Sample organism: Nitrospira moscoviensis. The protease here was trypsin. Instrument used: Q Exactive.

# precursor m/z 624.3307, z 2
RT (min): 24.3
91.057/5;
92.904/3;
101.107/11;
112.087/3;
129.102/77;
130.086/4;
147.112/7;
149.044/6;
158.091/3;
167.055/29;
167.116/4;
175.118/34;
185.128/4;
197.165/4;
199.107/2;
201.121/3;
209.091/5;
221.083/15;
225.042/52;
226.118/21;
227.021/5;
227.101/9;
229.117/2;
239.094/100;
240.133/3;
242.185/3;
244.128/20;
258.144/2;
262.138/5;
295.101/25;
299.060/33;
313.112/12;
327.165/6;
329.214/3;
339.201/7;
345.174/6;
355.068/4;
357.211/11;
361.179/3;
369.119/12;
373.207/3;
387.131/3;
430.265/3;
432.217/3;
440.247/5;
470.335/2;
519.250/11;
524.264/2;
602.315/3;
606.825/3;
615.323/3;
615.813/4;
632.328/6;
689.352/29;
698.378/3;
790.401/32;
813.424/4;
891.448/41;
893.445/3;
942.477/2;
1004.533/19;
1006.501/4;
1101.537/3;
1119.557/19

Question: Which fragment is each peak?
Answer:
- 175.118: y1
- 361.179: y3
- 432.217: y4
- 519.250: y5
- 632.328: y6
- 689.352: y7
- 790.401: y8
- 891.448: y9
- 1004.533: y10
- 1119.557: y11
- 244.128: b2
- 357.211: b3
- 158.091: y1-NH3
- 1101.537: y11-H2O
- 226.118: b2-H2O
- 227.101: b2-NH3
- 339.201: b3-H2O
- 440.247: b4-H2O
- 101.107: a1
- 329.214: a3
- 615.323: precursor-H2O++
- 615.813: precursor-NH3++
- 240.133: internal GIS-H2O
- 258.144: internal GIS
- 373.207: internal ITTG
- 112.087: imm. R-NH3

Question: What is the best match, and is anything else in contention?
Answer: KDITTGISAADR
Certainty: very strong